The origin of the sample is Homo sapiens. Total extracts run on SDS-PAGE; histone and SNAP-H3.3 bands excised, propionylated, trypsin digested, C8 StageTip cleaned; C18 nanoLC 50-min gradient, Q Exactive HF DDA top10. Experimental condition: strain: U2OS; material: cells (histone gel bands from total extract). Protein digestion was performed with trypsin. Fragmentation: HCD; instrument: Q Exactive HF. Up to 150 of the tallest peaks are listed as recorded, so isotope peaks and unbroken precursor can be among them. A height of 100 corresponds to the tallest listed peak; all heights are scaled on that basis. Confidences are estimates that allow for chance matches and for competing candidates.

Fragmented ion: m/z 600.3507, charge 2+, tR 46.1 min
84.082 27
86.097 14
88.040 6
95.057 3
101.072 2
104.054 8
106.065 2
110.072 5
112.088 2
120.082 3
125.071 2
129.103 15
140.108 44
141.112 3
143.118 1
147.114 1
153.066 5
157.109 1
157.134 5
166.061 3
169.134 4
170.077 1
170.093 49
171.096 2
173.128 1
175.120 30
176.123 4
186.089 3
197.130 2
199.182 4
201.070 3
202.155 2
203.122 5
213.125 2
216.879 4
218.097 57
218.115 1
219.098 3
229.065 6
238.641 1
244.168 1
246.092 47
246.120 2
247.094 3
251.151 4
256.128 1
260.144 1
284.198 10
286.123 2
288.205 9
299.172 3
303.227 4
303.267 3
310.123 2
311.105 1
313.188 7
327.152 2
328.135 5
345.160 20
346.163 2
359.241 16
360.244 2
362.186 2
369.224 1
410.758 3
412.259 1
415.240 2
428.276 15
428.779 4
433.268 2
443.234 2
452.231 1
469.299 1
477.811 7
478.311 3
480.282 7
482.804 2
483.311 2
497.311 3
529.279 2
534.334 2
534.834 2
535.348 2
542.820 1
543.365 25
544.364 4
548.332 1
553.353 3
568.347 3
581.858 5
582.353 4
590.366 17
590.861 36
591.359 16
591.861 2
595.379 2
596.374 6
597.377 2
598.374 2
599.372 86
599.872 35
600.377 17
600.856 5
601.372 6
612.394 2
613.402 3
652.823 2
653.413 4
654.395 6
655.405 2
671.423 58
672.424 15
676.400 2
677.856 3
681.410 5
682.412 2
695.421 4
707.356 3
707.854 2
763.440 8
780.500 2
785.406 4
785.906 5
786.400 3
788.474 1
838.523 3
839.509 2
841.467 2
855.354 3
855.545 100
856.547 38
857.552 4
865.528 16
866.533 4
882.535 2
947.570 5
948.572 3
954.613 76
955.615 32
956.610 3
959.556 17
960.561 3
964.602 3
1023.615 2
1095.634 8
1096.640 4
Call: NMVK[+56.0262]QK[+56.0262]ALR
Probability: 90%
Alternative assignments: none found
Modifications: propionylation on K4 and propionylation on K6
Theoretical neutral mass: 1198.6856 Da
Precursor mass error: +1.0 ppm
Matched intensity: 51%
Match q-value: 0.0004
Protein: Charged multivesicular body protein 5 (CHMP5, Q9NZZ3)
Residues: 59-67
Species: Homo sapiens
Observed mass: 1198.687 Da
Order not shown by the fragments: N1-M2
Annotation: 86.097 imm(L/I) | 101.072 imm(Q) | 104.054 imm(M) | 112.088 imm(R-NH3) | 157.109 y1-H2O | 175.120 y1 | 176.123 y1 iso1 | 218.097 a2 | 219.098 a2 iso1 | 229.065 b2-NH3 | 246.092 b2 | 247.094 b2 iso1 | 284.198 VK[+56.0262] internal | 288.205 y2 | 313.188 K[+56.0262]Q internal | 327.152 b3-H2O | 328.135 b3-NH3 | 345.160 b3 | 346.163 b3 iso1 | 359.241 y3 | 360.244 y3 iso1 | 412.259 VK[+56.0262]Q internal | 415.240 MVK[+56.0262] internal | 428.276 y6++ | 428.779 y6++ iso1 | 469.299 y7-NH3++ | 477.811 y7++ | 478.311 y7++ iso1 | 497.311 K[+56.0262]QK[+56.0262] internal | 529.279 b4 | 543.365 y4 | 544.364 y4 iso1 | 568.347 K[+56.0262]QK[+56.0262]A internal | 654.395 y5-NH3 | 671.423 y5 | 672.424 y5 iso1 | 838.523 y6-NH3 | 841.467 b6 | 855.545 y6 | 856.547 y6 iso1 | 857.552 y6 iso2 | 954.613 y7 | 955.615 y7 iso1 | 956.610 y7 iso2